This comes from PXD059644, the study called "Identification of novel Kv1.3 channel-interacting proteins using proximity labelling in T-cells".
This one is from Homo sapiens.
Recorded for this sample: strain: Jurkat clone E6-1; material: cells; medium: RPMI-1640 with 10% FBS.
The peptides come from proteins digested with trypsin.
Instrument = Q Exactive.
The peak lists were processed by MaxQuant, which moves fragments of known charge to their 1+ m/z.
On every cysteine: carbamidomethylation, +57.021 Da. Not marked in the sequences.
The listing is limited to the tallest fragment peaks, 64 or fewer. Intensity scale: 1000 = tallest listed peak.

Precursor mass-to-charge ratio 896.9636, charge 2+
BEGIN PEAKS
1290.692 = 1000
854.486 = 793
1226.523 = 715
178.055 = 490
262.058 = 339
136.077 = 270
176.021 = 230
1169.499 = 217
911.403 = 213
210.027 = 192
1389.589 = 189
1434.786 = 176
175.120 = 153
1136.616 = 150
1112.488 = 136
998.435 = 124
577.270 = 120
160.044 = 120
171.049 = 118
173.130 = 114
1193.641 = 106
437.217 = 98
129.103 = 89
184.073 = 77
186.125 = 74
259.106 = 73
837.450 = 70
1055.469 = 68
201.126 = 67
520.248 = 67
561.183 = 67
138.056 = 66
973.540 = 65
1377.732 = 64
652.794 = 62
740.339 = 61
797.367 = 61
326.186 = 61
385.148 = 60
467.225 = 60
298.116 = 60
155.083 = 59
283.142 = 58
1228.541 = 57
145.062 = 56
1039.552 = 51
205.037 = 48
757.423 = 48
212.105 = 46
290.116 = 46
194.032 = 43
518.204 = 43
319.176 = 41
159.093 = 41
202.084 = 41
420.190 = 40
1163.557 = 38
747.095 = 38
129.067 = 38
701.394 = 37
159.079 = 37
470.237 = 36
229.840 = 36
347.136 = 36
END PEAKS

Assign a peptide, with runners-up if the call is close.
SLGSASPGPGQPPLSSPTR
Confidence: 99%

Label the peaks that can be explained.
173.130 = a2, 175.120 = y1, 201.126 = b2, 212.105 = int(GPG), 283.142 = int(PGQ), 437.217 = int(PGPGQ), 757.423 = y7, 837.450 = y8-NH3, 854.486 = y8, 1039.552 = y10, 1136.616 = y11, 1193.641 = y12, 1290.692 = y13, 1377.732 = y14

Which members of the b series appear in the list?
b2.